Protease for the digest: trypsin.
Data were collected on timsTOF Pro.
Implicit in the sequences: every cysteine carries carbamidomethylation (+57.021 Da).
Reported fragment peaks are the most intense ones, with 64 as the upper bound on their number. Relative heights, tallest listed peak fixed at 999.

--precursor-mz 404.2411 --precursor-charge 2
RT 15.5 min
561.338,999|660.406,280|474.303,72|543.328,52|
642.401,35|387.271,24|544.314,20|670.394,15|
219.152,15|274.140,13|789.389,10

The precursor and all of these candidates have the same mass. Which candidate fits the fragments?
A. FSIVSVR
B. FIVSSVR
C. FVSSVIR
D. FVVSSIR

The peptide is FVSSVIR (C). In terms of matched b and y ions, the counts are 1 for A, 1 for B, 4 for C and 2 for D.

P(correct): 99%
Peak identities: a2 219.152, internal VSS 274.140, y3 387.271, y4 474.303, y5-H2O 543.328, y5-NH3 544.314, y5 561.338, y6-H2O 642.401, y6 660.406